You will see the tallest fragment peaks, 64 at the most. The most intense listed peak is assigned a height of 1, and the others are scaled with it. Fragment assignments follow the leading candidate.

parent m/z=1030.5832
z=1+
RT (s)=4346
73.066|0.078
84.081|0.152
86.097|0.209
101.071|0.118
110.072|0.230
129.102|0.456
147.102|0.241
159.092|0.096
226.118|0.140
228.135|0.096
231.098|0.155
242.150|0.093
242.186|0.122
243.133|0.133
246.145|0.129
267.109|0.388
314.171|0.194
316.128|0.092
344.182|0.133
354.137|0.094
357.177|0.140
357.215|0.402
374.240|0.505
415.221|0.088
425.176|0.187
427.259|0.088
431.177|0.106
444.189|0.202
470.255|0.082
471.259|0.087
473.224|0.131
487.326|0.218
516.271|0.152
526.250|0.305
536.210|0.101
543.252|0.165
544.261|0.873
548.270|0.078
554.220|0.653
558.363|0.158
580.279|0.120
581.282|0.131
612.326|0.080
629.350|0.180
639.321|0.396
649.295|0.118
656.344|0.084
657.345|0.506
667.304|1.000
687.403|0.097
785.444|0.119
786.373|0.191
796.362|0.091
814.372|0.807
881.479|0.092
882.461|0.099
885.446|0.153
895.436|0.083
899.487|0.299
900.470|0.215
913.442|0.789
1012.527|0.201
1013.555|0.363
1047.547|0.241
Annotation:
* 246.145 = y2 +NL
* 374.240 = y3 +K
* 487.326 = y4 +L
* 558.363 = y5 +A
* 687.403 = y6 +E
* 231.098 = b2 +TE
* 344.182 = b3 +I
* 473.224 = b4 +E
* 544.261 = b5 +A
* 657.345 = b6 +L
* 785.444 = b7 +K
* 899.487 = b8 +N
* 228.135 = y2-H2O
* 526.250 = b5-H2O
* 881.479 = b8-H2O
* 882.461 = b8-NH3
* 516.271 = a5
* 629.350 = a6
* 1013.555 = precursor-NH3
* 314.171 = int IEA
* 84.081 = K-NH3 immonium
* 86.097 = L/I immonium
Peptide: TEIEALKNL [near certain]
Modified residues: none
Formula: C45H79N11O16
Calculated mass: 1029.5706 Da
Explained intensity: 36%
Bonds covered: 7 of 8
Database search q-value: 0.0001

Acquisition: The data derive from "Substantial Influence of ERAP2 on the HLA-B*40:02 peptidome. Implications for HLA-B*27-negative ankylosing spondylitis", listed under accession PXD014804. Sample: Homo sapiens. Sample conditions: strain: HMy2.C1R transfected with HLA-B*40:02; material: B lymphoblastoid cells; extract: HLA class I-bound peptides (W6/32 immunoaffinity, acid elution). Enzyme field: none; sample not digested. MS/MS on Q Exactive, fragmentation by HCD.